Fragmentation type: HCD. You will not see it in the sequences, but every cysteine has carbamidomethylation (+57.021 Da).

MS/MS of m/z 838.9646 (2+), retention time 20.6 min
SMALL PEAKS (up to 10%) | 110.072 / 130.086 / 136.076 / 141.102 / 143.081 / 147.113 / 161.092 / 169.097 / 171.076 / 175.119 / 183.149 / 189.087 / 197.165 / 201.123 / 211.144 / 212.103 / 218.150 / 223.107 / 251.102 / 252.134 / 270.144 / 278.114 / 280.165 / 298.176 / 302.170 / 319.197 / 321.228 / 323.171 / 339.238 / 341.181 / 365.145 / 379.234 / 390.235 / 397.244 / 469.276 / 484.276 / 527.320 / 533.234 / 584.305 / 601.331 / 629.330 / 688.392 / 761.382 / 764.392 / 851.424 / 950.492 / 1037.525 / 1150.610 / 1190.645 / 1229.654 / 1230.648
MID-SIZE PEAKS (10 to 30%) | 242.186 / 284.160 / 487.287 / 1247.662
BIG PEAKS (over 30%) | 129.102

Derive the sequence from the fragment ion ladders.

The neutral mass calculated from the precursor m/z 838.9646 and charge 2+ is 1675.915 Da.

Reading from the C-terminal end, the y series starts at water plus a proton (19.018):
y1 147.113: +128.095 = K
y2 218.150: +71.037 = A
y3 319.197: +101.047 = T
y4 390.235: +71.038 = A
y5 487.287: +97.052 = P
y6 601.331: +114.044 = N
y7 764.392: +163.061 = Y
y8 851.424: +87.032 = S
y9 950.492: +99.068 = V
y10 1037.525: +87.033 = S
y11 1150.610: +113.085 = L/I
y12 1247.662: +97.052 = P
MH+ exceeds the last y ion by 429.26, corresponding to a gap, left open

The b ladder begins at 1.007 (a proton) and is read from the N-terminus:
b2 189.087: +188.080 = maybe G + M, or S + T; order not shown
b3 302.170: +113.083 = L/I
b5 527.320: +225.150 = maybe K + P; order not shown
b? 1190.645: +663.325 = a gap, left open

Across the two ladders, b 302.170 to the complement of y 1247.662: 128.10 = K

What the steps support is [gap 188.080]LKPLSVSYNPATAK; they leave the rest open. L = Leu or Ile.

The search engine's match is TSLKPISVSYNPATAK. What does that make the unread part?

- TS: calculated 188.080, observed 188.080
Its calculated mass is 1675.914 Da, and the precursor gives 1675.915.

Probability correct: 99%
Assignments:
147.113  y1+ +K
218.150  y2+ +A
319.197  y3+ +T
390.235  y4+ +A
487.287  y5+ +P
601.331  y6+ +N
764.392  y7+ +Y
851.424  y8+ +S
950.492  y9+ +V
1037.525  y10+ +S
1150.610  y11+ +I
1247.662  y12+ +P
189.087  b2+ +TS
302.170  b3+ +L
527.320  b5+ +KP
1190.645  b11+
129.102  y1-H2O+
130.086  y1-NH3+
201.123  y2-NH3+
469.276  y5-H2O+
584.305  y6-NH3+
1229.654  y12-H2O+
171.076  b2-H2O+
284.160  b3-H2O+
161.092  a2+
252.134  int. PAT-H2O
270.144  int. PAT
280.165  int. PIS-H2O
298.176  int. PIS
339.238  int. LKP
341.181  int. PATA
365.145  int. SYN
397.244  int. PISV
484.276  int. PISVS
136.076  immonium Y
1230.648  y12-H2O+ M+1